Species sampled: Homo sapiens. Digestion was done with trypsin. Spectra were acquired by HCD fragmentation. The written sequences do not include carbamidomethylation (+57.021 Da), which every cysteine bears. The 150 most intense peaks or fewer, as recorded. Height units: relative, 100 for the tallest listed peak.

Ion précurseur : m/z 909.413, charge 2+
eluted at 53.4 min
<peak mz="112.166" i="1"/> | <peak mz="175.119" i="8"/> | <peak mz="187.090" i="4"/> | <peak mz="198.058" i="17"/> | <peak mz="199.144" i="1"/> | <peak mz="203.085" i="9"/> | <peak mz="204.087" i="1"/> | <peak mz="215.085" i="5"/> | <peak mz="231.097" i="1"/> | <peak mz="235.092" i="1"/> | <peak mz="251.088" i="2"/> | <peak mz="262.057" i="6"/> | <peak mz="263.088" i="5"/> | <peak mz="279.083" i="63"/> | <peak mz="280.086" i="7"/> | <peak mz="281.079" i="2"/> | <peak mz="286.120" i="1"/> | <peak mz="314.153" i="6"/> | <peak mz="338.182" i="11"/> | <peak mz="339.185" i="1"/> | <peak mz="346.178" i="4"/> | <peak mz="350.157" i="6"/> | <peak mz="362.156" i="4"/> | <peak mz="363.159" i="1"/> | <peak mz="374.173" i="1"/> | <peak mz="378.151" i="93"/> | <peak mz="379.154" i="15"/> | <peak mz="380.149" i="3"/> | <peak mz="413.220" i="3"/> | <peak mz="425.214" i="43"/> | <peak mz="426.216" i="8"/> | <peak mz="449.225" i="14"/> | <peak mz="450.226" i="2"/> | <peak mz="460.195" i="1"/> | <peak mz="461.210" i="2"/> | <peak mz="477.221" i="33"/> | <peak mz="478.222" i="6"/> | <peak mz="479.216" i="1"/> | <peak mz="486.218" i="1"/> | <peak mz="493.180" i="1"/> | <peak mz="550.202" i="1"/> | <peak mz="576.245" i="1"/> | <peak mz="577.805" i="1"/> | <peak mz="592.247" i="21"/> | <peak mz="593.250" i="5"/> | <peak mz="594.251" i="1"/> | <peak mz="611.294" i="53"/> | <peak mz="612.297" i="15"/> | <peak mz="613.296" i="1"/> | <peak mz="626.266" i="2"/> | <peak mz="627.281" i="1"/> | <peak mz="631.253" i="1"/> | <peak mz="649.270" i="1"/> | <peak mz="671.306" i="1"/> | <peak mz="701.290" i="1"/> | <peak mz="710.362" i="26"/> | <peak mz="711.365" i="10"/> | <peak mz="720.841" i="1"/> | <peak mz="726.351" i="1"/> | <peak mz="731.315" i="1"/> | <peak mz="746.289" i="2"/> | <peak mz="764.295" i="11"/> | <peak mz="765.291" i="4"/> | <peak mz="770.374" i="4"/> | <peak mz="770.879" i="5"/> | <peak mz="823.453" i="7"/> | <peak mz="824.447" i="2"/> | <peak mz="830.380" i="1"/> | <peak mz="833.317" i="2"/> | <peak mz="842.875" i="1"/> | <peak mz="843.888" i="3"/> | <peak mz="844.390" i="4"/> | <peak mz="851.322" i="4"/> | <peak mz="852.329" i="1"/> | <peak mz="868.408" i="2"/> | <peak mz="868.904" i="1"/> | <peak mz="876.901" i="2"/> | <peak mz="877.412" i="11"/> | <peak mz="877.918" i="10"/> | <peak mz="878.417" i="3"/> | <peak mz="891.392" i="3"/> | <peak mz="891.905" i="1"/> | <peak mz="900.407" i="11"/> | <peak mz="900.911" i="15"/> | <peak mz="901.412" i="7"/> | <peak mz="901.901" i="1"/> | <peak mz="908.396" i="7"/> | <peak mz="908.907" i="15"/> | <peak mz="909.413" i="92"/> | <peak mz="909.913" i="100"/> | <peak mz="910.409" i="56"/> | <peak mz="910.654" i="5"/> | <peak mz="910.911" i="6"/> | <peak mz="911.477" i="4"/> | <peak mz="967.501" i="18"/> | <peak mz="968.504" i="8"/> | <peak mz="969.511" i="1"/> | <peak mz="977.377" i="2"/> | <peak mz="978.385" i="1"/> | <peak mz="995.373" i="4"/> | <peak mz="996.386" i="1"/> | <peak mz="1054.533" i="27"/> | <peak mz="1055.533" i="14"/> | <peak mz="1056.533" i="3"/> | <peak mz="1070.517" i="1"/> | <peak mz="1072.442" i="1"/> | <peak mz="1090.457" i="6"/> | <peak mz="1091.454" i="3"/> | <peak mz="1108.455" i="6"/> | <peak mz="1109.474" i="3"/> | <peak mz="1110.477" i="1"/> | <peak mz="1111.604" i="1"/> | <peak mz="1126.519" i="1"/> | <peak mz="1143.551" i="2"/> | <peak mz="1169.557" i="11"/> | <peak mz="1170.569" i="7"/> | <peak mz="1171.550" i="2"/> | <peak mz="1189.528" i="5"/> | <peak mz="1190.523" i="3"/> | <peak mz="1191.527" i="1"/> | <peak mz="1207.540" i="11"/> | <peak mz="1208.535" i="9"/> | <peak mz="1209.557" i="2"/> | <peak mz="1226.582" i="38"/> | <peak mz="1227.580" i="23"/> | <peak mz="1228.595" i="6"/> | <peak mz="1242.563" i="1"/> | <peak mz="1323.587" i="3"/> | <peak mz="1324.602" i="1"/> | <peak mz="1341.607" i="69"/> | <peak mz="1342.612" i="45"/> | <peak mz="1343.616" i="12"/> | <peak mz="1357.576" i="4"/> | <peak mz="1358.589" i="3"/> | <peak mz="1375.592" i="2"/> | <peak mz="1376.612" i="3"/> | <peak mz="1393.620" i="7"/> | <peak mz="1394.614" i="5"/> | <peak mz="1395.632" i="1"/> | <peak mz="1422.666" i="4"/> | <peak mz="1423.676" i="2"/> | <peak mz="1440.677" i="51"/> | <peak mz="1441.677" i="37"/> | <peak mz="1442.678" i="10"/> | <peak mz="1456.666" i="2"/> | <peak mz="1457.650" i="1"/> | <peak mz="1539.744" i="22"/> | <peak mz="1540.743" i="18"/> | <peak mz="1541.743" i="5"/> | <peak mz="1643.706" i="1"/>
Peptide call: MM(ox)VVDGDSGSIVWSYR
How sure: likely
Lower-ranked matches: M(ox)MVVDGDSGSIVWSYR [unlikely]
Source protein: Protein FAM234B (FAM234B, A2RU67)
Residues: 457-472
Protein's organism: Homo sapiens
Assignments, assuming the first: 175.12 y(1), 199.14 internal VV, 215.09 b(2)-CH4SO, 251.09 a(2), 279.08 b(2), 280.09 b(2) isotope, 314.15 b(3)-CH4SO, 338.18 y(2), 339.19 y(2) isotope, 346.18 internal M(ox)VV, 350.16 a(3), 378.15 b(3), 379.15 b(3) isotope, 413.22 b(4)-CH4SO, 425.21 y(3), 426.22 y(3) isotope, 449.23 a(4), 450.23 a(4) isotope, 461.21 internal M(ox)VVD, 477.22 b(4), 478.22 b(4) isotope, 592.25 b(5), 593.25 b(5) isotope, 594.25 b(5) 2nd isotope, 611.29 y(4), 612.30 y(4) isotope, 613.30 y(4) 2nd isotope, 631.25 b(6)-H2O, 649.27 b(6), 671.31 y(12)++, 710.36 y(5), 711.37 y(5) isotope, 720.84 y(13)++, 746.29 b(7)-H2O, 764.30 b(7), 770.37 y(14)++, 770.88 y(14)++ isotope, 823.45 y(6), 833.32 b(8)-H2O, 843.89 y(15)++, 844.39 y(15)++ isotope, 851.32 b(8), 852.33 b(8) isotope, 877.41 p-CH4SO++, 877.92 p-CH4SO++ isotope, 878.42 p-CH4SO++ 2nd isotope, 900.41 p-H2O++, 900.91 p-H2O++ isotope, 901.41 p-H2O++ 2nd isotope, 909.41 p++, 909.91 p++ isotope, 910.41 p++ 2nd isotope, 910.91 p++ 3rd isotope, 967.50 y(8), 968.50 y(8) isotope, 969.51 y(8) 2nd isotope, 977.38 b(10)-H2O, 978.39 b(10)-H2O isotope, 995.37 b(10), 1054.53 y(9), 1055.53 y(9) isotope, 1056.53 y(9) 2nd isotope, 1090.46 b(11)-H2O, 1091.45 b(11)-H2O isotope, 1108.46 b(11), 1169.56 y(10), 1170.57 y(10) isotope, 1189.53 b(12)-H2O, 1190.52 b(12)-H2O isotope, 1191.53 b(12)-H2O 2nd isotope, 1207.54 b(12), 1208.54 b(12) isotope, 1209.56 y(11)-NH3, 1226.58 y(11), 1227.58 y(11) isotope, 1323.59 y(12)-H2O, 1341.61 y(12), 1342.61 y(12) isotope, 1343.62 y(12) 2nd isotope, 1375.59 b(13)-H2O, 1393.62 b(13), 1394.61 b(13) isotope, 1422.67 y(13)-H2O, 1423.68 y(13)-H2O isotope, 1440.68 y(13), 1441.68 y(13) isotope, 1442.68 y(13) 2nd isotope, 1539.74 y(14), 1540.74 y(14) isotope, 1541.74 y(14) 2nd isotope, 1643.71 b(15)